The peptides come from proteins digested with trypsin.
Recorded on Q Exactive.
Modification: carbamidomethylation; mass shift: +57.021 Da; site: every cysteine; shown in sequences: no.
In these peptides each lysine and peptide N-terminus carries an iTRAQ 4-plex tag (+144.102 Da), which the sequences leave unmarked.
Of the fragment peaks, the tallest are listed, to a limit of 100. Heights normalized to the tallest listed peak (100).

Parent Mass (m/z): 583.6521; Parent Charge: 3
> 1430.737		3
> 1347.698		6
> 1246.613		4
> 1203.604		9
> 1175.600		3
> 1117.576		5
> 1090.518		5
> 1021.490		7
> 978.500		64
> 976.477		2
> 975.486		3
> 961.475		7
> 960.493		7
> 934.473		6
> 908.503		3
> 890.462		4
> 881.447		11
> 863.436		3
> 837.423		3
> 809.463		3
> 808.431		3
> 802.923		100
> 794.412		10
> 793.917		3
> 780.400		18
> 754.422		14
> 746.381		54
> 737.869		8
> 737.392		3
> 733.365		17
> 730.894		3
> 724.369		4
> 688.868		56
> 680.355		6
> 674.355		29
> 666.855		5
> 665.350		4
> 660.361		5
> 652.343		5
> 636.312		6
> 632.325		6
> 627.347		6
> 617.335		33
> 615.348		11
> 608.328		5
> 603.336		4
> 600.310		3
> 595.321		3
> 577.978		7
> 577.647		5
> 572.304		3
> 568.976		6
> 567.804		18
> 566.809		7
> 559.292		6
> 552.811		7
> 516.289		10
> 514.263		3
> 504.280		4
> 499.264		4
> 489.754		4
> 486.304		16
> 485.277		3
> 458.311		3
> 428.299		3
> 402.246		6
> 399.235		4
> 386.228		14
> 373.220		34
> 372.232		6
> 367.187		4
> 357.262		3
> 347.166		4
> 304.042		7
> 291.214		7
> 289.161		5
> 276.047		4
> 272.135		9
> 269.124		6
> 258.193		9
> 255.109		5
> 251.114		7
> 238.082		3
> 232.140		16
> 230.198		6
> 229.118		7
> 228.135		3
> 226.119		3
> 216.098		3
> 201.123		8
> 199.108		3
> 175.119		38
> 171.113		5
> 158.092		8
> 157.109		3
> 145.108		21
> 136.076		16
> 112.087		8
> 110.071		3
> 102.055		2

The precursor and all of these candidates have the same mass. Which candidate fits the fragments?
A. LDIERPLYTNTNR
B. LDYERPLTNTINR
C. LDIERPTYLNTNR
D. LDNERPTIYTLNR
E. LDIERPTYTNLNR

Choose E, LDIERPTYTNLNR. Matched fragment ions of the b and y series: 15 for A, 13 for B, 19 for C, 10 for D and 23 for E.

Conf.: high, 99%
Annotation: 978.500 is y8, 688.868 is y11^2+, 746.381 is y12^2+, 175.119 is y1, 373.220 is b2, 617.335 is y5, 674.355 is b10^2+, 145.108 is whole tag, 780.400 is y6, 567.804 is y9^2+, 136.076 is Imm-Y, 486.304 is b3, 386.228 is b5^2+, 754.422 is b5-NH3, 881.447 is y7, 615.348 is b4, 516.289 is y4, 272.135 is y2-NH3, 258.193 is b1, 201.123 is internal DI-CO, 158.092 is y1-NH3, 112.087 is Imm-R-NH3, 737.869 is y12-NH3^2+, 577.978 is precursor-NH3^3+, 961.475 is y8-NH3, 960.493 is y8-H2O, 566.809 is b8^2+, 229.118 is internal DI, 230.198 is a1, 632.325 is y10^2+, 559.292 is y9-NH3^2+, 1347.698 is b10, 402.246 is y3, 680.355 is y11-NH3^2+, 289.161 is y2, 171.113 is internal PT-CO, 608.328 is b9-H2O^2+, 1117.576 is y9-NH3, 577.647 is precursor-H2O^3+, 1246.613 is y10-NH3, 489.754 is y8^2+, 499.264 is y4-NH3, 665.350 is b10-H2O^2+, 399.235 is internal IER, 199.108 is internal PT, 514.263 is internal DIER, 730.894 is b11^2+, 157.109 is y1-H2O, 228.135 is internal NL, 216.098 is internal TN, 458.311 is a3, 485.277 is b7^2+, 863.436 is y7-H2O, 600.310 is y5-NH3, 102.055 is Imm-E